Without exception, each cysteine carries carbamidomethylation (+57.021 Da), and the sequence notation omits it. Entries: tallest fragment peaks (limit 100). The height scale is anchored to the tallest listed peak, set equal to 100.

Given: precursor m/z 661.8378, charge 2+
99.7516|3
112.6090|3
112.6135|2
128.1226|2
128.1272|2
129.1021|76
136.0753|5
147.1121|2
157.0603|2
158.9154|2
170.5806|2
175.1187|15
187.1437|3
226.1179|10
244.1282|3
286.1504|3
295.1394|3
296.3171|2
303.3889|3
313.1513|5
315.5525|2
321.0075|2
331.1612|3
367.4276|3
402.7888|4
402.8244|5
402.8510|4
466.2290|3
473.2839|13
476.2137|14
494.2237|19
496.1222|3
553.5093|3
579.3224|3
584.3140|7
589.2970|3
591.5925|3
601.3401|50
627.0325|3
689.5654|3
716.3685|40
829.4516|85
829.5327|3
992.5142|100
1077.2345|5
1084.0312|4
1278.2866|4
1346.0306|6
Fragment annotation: 136.0753 [Imm-Y]; 175.1187 [y1]; 244.1282 [internal DK]; 286.1504 [y2-NH3]; 313.1513 [b3-H2O]; 331.1612 [b3]; 466.2290 [a4]; 473.2839 [y4]; 476.2137 [b4-H2O]; 494.2237 [b4]; 584.3140 [y5-NH3]; 589.2970 [b5-H2O]; 601.3401 [y5]; 716.3685 [y6]; 829.4516 [y7]; 992.5142 [y8]
Leading candidate: SDKYLDQGIQR, probability 99%
PTMs: none; Chemical formula: C56H91N17O20; Theoretical neutral mass: 1321.6626 Da; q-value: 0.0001; Residues the ladder does not order: S1-K3, G8-Q10

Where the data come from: Species: Schistosoma mansoni. Reanalysis of shotgun proteomics data from dissected esophageal fragments of adult Schistosoma mansoni worms, aimed at characterising esophageal gland proteins (such as MEG proteins) as potential vaccine antigens. The original design compared esophageal fragments with the posterior male body as a reference proteome. Recorded for this sample: material: esophageal fragment of adult worm; time: adult, 45 days after mouse infection. Protease: trypsin. Acquisition instrument: Q Exactive HF.